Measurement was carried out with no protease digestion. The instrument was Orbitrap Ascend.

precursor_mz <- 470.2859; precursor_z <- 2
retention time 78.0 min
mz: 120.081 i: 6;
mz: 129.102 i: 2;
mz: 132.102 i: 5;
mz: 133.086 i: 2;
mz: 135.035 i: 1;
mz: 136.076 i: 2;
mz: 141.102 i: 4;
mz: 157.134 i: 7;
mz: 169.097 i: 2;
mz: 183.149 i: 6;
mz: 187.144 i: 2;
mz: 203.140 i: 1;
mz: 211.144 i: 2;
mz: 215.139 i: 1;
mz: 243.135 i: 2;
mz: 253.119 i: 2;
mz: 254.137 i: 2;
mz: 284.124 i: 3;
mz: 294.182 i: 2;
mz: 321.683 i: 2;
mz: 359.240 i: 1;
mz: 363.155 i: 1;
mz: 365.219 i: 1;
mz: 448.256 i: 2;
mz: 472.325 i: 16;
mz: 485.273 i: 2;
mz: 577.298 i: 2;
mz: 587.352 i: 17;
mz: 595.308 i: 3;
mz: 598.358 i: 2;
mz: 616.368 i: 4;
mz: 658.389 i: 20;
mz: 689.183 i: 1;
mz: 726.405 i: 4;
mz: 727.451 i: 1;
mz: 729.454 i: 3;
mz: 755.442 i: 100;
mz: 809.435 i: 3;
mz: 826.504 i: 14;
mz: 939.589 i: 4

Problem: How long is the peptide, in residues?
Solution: The peptide is 9 residues long.

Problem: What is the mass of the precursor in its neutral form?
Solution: In daltons, 938.557, from (m/z − 1.00728) × 2.

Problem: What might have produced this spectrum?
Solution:
  ALPADIRAL 0.99

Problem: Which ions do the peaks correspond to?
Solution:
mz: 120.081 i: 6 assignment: ?;
mz: 129.102 i: 2 assignment: ?;
mz: 132.102 i: 5 assignment: y_1;
mz: 133.086 i: 2 assignment: ?;
mz: 135.035 i: 1 assignment: ?;
mz: 136.076 i: 2 assignment: ?;
mz: 141.102 i: 4 assignment: internal-PA-28;
mz: 157.134 i: 7 assignment: a_2;
mz: 169.097 i: 2 assignment: internal-PA;
mz: 183.149 i: 6 assignment: internal-LP-28;
mz: 187.144 i: 2 assignment: ?;
mz: 203.140 i: 1 assignment: y_2;
mz: 211.144 i: 2 assignment: internal-LP;
mz: 215.139 i: 1 assignment: ?;
mz: 243.135 i: 2 assignment: ?;
mz: 253.119 i: 2 assignment: ?;
mz: 254.137 i: 2 assignment: ?;
mz: 284.124 i: 3 assignment: internal-PAD;
mz: 294.182 i: 2 assignment: y_5^2;
mz: 321.683 i: 2 assignment: ?;
mz: 359.240 i: 1 assignment: y_3;
mz: 363.155 i: 1 assignment: ?;
mz: 365.219 i: 1 assignment: ?;
mz: 448.256 i: 2 assignment: ?;
mz: 472.325 i: 16 assignment: y_4;
mz: 485.273 i: 2 assignment: ?;
mz: 577.298 i: 2 assignment: ?;
mz: 587.352 i: 17 assignment: y_5;
mz: 595.308 i: 3 assignment: ?;
mz: 598.358 i: 2 assignment: ?;
mz: 616.368 i: 4 assignment: ?;
mz: 658.389 i: 20 assignment: y_6;
mz: 689.183 i: 1 assignment: ?;
mz: 726.405 i: 4 assignment: ?;
mz: 727.451 i: 1 assignment: ?;
mz: 729.454 i: 3 assignment: ?;
mz: 755.442 i: 100 assignment: y_7;
mz: 809.435 i: 3 assignment: ?;
mz: 826.504 i: 14 assignment: ?;
mz: 939.589 i: 4 assignment: ?